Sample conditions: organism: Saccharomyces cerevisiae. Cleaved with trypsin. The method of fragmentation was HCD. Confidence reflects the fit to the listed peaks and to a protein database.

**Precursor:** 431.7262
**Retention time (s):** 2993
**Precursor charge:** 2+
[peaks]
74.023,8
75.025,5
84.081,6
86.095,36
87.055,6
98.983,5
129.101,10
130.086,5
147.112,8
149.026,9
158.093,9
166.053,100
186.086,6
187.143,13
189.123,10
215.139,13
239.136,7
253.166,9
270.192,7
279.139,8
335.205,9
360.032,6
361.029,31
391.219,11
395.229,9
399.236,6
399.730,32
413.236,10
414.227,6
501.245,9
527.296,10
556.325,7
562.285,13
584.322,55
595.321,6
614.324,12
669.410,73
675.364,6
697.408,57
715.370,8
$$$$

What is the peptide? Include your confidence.
LREQGLM[Oxidation]
Certainty: confident, 98%
Other contenders: -

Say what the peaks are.
mz,ion
86.095,imm(L/I)
158.093,internal QG-CO
166.053,y1
186.086,internal QG
215.139,y2-CH4SO
253.166,b2-NH3
270.192,b2
279.139,y2
399.236,b3
399.730,precursor-CH4SO²⁺
527.296,b4
556.325,a5
584.322,b5
669.410,a6
697.408,b6